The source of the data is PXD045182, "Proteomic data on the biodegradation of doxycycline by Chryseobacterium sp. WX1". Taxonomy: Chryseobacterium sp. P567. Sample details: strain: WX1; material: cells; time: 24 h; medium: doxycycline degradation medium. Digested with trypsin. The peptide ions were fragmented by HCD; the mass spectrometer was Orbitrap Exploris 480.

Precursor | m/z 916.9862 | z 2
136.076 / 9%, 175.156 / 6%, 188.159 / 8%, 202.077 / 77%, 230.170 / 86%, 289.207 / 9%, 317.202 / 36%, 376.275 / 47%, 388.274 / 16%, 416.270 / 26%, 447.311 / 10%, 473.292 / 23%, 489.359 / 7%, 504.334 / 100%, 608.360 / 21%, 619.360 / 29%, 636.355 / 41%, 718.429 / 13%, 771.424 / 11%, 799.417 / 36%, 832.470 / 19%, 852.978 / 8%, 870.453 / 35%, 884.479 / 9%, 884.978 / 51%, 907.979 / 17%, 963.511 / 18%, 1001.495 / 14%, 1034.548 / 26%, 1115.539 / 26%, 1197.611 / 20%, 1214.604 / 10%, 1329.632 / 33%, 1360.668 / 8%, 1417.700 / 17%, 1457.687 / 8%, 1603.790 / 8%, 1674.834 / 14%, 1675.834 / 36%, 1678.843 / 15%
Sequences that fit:
1. [+229.1629]-SVGYYAMNVN[+0.9840]GAK[+229.1629] (0.99)
Mods: a TMT 6/10/11-plex tag on the N-terminus, deamidation on N10 and a TMT 6/10/11-plex tag on K13; Chemical formula: C76[13C]8H131N17[15N]2O24S; Calculated mass: 1831.9544 Da; Precursor error: +1.9 ppm; Bonds covered: 12 of 12; Measured neutral mass: 1831.958 Da; Order not fixed by the main ion series: none
Assignments: 504.334 is y3 | 230.170 is cleaved tag | 376.275 is y1 | 636.355 is b4 | 317.202 is b1 | 799.417 is b5 | 870.453 is b6 | 1329.632 is b10 | 619.360 is y4 | 1034.548 is y8 | 1115.539 is b8 | 416.270 is b2 | 473.292 is b3 | 608.360 is a4 | 1197.611 is y9 | 832.470 is y6 | 963.511 is y7 | 1417.700 is y11 | 907.979 is parent-H2O(2+) | 388.274 is a2 | 1001.495 is b7 | 718.429 is y5 | 771.424 is a5 | 447.311 is y2 | 1214.604 is b9 | 136.076 is imm(Y) | 289.207 is a1 | 1360.668 is y10 | 1457.687 is b12